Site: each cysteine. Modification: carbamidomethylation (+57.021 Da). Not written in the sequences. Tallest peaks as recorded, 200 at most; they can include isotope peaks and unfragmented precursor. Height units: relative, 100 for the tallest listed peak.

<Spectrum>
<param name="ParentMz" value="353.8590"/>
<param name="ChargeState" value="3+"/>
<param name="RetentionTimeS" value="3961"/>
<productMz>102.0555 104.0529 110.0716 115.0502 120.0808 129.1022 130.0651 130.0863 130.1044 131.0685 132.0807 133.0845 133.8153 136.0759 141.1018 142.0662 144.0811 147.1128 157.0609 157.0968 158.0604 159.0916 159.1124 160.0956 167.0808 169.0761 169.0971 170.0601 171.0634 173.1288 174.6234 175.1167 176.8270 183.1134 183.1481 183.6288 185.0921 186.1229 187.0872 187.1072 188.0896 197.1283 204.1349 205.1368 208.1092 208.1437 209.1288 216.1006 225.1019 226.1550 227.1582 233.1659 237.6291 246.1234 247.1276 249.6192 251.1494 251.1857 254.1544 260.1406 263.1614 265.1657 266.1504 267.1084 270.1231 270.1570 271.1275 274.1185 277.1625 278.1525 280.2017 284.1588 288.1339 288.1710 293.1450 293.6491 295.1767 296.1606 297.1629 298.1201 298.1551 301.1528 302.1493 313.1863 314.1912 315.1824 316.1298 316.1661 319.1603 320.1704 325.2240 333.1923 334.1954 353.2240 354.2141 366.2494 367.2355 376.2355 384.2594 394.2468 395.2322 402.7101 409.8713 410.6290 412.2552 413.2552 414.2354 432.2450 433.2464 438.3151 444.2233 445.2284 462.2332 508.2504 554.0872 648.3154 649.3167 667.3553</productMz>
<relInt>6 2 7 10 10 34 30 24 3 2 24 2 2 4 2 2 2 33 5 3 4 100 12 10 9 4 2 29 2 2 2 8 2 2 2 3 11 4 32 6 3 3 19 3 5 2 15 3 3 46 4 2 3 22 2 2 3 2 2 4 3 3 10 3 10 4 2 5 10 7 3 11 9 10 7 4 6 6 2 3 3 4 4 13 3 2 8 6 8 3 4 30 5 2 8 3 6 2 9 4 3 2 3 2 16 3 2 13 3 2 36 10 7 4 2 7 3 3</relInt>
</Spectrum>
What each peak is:
* 102.0555 = E immonium
* 129.1022 = y1-H2O
* 130.0863 = y1-NH3
* 130.1044 = y1-H2O M+1
* 147.1128 = y1
* 157.0968 = b3 2+
* 159.0916 = W immonium
* 159.1124 = internal SV-CO
* 160.0956 = W immonium M+1
* 167.0808 = internal PS-H2O
* 169.0971 = internal SV-H2O
* 185.0921 = internal PS
* 187.1072 = internal SV
* 208.1437 = b2-H2O
* 209.1288 = b2-NH3
* 226.1550 = b2
* 227.1582 = b2 M+1
* 266.1504 = internal PSV-H2O
* 284.1588 = internal PSV
* 288.1339 = internal WE-CO
* 295.1767 = b3-H2O
* 296.1606 = b3-NH3
* 297.1629 = b3-NH3 M+1
* 298.1201 = internal WE-H2O
* 313.1863 = b3
* 314.1912 = b3 M+1
* 315.1824 = y2-H2O
* 316.1298 = internal WE
* 316.1661 = y2-NH3
* 333.1923 = y2
* 334.1954 = y2 M+1
* 384.2594 = a4
* 394.2468 = b4-H2O
* 395.2322 = b4-NH3
* 412.2552 = b4
* 413.2552 = b4 M+1
* 444.2233 = y3-H2O
* 445.2284 = y3-H2O M+1
* 462.2332 = y3
* 648.3154 = y4
* 649.3167 = y4 M+1
Candidate: KPSVWEWK
Est. probability: 99%
Modified residues: none
Formula: C52H74N12O12
Theoretical neutral mass: 1058.5549 Da
Share of listed intensity explained: 56%
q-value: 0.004
Precursor neutral mass: 1058.555 Da
Cleavage: one end was not made by the enzyme

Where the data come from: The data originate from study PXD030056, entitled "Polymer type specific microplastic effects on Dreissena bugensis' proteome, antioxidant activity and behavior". The specimen is from Dreissena rostriformis bugensis. Conditions of this sample: material: digestive gland. Protein digestion was performed with trypsin. The mass spectrometer was Q Exactive HF-X.